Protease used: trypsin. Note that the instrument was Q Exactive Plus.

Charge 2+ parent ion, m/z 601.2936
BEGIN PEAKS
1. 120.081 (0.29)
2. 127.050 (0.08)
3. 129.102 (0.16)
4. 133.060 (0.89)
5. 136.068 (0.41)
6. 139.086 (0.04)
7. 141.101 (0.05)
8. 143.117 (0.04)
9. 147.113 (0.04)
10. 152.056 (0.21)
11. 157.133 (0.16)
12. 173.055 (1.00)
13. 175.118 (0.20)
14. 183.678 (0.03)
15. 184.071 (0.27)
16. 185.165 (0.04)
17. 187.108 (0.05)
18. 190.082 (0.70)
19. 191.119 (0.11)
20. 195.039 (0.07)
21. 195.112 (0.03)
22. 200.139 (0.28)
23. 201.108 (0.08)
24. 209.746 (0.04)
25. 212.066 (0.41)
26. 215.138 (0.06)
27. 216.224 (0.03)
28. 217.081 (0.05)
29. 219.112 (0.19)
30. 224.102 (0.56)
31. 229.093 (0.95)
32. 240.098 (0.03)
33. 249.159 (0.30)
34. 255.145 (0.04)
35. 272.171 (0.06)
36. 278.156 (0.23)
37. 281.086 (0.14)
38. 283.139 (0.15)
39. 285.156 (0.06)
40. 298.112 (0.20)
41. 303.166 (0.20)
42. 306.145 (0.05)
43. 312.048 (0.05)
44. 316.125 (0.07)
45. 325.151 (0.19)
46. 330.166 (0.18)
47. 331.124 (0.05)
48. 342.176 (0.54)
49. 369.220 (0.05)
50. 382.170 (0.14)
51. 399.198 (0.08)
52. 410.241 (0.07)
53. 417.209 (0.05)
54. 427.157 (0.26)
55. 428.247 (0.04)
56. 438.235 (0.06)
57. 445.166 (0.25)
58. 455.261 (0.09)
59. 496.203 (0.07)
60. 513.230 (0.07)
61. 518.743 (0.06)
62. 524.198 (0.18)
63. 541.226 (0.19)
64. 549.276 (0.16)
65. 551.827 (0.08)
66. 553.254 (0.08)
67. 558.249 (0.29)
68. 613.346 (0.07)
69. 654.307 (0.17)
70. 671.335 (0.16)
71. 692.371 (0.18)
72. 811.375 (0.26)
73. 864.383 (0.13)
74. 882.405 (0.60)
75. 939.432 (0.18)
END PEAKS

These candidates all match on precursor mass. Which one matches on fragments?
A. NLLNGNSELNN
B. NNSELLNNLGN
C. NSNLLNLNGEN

B, which is NNSELLNNLGN. Matched ions (b and y): 2 for A, 9 for B and 2 for C.

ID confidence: firm
Assigned peaks: y1 +N 133.060, y2 +G 190.082, y3 +L 303.166, y4 +N 417.209, b2 +NN 229.093, b3 +S 316.125, b4 +E 445.166, b5 +L 558.249, b6 +L 671.335, y2-NH3 173.055, y3-H2O 285.156, y4-H2O 399.198, b2-NH3 212.066, b3-H2O 298.112, b4-H2O 427.157, b5-NH3 541.226, b6-NH3 654.307, int SE 217.081, int SEL 330.166, int NSE 331.124, int LNN 342.176, int LLNN 455.261